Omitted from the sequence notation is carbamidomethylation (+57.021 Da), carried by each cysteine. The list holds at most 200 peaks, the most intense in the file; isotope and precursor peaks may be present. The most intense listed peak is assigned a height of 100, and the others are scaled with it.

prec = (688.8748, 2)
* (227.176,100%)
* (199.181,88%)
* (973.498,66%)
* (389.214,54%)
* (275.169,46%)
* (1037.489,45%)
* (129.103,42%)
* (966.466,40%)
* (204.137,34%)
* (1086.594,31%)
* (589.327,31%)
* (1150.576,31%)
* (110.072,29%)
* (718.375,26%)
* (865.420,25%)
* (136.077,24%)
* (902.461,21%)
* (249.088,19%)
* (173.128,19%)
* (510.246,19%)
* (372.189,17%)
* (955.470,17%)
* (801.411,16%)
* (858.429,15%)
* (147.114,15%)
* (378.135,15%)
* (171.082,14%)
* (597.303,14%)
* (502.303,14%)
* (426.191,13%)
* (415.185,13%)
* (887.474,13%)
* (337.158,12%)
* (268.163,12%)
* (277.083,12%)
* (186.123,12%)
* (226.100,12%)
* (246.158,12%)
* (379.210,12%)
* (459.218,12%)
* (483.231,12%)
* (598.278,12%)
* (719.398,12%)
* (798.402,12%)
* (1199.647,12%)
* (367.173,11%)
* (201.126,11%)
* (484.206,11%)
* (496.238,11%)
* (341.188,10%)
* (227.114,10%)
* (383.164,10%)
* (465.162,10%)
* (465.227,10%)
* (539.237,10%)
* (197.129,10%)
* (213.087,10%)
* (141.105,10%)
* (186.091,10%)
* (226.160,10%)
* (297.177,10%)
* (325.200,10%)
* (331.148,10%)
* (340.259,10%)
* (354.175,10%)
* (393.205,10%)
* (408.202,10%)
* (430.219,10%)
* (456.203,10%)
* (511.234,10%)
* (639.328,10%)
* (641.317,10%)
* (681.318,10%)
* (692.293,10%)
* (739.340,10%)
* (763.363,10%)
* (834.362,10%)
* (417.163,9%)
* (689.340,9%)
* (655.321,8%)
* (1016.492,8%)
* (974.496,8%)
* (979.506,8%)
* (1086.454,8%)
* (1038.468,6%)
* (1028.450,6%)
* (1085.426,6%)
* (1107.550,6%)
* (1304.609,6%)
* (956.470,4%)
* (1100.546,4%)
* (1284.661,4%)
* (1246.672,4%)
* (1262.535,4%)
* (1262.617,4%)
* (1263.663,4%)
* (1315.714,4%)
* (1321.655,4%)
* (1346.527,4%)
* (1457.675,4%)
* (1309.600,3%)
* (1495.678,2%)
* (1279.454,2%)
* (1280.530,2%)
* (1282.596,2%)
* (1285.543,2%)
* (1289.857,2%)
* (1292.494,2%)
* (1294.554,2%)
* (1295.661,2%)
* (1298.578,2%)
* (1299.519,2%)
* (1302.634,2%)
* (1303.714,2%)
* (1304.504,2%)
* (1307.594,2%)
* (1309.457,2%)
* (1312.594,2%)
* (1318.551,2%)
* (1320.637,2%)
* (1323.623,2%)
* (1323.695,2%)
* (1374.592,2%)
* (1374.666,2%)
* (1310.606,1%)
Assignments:
y1 147.11
y2 204.14
y3 275.17
y4 389.21
y5 502.30
y6 589.33
y7 718.38
y8 865.42
y9 966.47
y10 1037.49
y11 1150.58
y12 1263.66
b2 227.18
b3 340.26
y1-H2O 129.10
y2-H2O 186.12
y4-NH3 372.19
y8-CH4SO 801.41
y9-CH4SO 902.46
y10-CH4SO 973.50
y10-H2O^2 510.25
a2 199.18
TM(ox)E internal 378.14
TM(ox)ES internal 465.16
y10-CH4SO 13C 974.50
Shortlist:
#1 LLLATM(ox)ESLNAGK: 0.99
Modified residues: oxidation on M6
Backbone bonds with an ion: 12 of 12
Order not fixed by the main ion series: none

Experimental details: Sample species: Oryctolagus cuniculus. The study asks whether 18 generations of selection for daily weight gain in a paternal rabbit line changed semen traits, the seminal plasma and sperm proteome, and fertility, by comparing two groups re-derived from vitrified embryos. These runs form a spectral library: a pool of seminal plasma from both groups, split into gel slices and run in data-dependent mode to support later SWATH quantification. Experimental condition: strain: paternal line R; material: seminal plasma; extract: 1D SDS-PAGE gel slices, in-gel trypsin digest. The peptides result from digestion with trypsin. Which instrument? TripleTOF 5600.